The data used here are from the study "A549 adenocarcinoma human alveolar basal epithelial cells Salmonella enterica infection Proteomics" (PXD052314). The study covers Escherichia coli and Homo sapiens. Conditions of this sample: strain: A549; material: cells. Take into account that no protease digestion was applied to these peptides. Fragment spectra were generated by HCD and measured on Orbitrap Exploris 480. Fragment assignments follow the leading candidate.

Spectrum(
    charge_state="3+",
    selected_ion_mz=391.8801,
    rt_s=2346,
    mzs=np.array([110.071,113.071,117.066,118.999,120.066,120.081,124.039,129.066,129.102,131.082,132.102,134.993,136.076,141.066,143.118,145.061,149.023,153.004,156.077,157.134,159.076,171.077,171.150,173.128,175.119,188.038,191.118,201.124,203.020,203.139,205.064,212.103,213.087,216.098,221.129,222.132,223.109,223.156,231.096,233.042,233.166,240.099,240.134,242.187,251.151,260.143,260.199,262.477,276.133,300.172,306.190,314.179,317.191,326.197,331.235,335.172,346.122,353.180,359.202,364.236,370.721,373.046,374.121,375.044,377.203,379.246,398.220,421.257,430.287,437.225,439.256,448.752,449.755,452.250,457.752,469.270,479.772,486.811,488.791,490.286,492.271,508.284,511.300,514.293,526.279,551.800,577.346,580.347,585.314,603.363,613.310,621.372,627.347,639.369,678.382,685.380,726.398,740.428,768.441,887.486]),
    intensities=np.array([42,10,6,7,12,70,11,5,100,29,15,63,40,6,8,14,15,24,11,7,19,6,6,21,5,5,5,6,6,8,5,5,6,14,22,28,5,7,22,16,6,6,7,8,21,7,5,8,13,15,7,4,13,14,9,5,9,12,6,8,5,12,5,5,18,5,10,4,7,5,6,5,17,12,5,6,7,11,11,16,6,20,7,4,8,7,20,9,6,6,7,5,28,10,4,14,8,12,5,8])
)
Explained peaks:
120.066 y(1) +T
377.203 y(3) +KE
490.286 y(4) +I
627.347 y(5) +H
314.179 y(5)(2+)
740.428 y(6) +L
370.721 y(6)(2+)
479.772 y(8)(2+) +AF
508.284 y(9)(2+) +G
551.800 y(10)(2+) +S
159.076 b(2) +AS
216.098 b(3) +G
231.096 y(2)-H2O
141.066 b(2)-H2O
131.082 a(2)
276.133 GAF internal
364.236 LHI internal
379.246 HIK internal
398.220 FLH internal
511.300 FLHI internal
110.071 imm(H)
120.081 imm(F)
Sequences that fit:
1) ASGAFLHIKET - 99%
Modifications: none
Calculated mass: 1172.6190 Da
Error: -0.4 ppm
Share of listed intensity explained: 30%
Backbone bonds with an ion: 8 of 10
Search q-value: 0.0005
Taxon: Homo sapiens
Observed mass: 1172.618 Da